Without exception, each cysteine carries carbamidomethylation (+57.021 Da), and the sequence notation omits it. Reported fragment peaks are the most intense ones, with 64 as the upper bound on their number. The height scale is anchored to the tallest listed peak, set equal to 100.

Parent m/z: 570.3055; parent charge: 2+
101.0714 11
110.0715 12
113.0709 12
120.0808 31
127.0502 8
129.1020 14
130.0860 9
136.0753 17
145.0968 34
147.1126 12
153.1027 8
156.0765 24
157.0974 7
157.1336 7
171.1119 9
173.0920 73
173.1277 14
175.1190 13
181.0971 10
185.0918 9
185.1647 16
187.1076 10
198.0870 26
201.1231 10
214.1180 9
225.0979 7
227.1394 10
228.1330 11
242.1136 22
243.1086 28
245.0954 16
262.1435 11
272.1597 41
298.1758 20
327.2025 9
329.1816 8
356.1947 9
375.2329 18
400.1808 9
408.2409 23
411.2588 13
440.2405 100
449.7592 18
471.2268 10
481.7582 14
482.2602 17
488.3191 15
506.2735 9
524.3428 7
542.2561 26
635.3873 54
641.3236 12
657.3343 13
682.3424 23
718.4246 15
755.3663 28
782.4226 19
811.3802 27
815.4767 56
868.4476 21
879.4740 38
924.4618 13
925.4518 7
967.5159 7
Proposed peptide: TAVLNVADISH
Probability: 0.99
Formula: C49H82N14O17
Precursor mass error: -1.6 ppm
Backbone bonds with an ion: 8 of 10
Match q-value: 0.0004
Neutral mass: 1138.596 Da
Peptide ends: one end was not made by the enzyme
Order taken from the database: T1-A2, A7-D8
Interpreted peaks: 156.0765 (y1), 243.1086 (y2), 356.1947 (y3), 542.2561 (y5), 641.3236 (y6), 755.3663 (y7), 868.4476 (y8), 967.5159 (y9), 173.0920 (b2), 272.1597 (b3), 225.0979 (y2-H2O), 482.2602 (b5-NH3), 145.0968 (a2), 327.2025 (internal-VLN), 400.1808 (internal-NVAD), 110.0715 (H immonium)

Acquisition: Digestion was done with trypsin. Peptides were fragmented with HCD.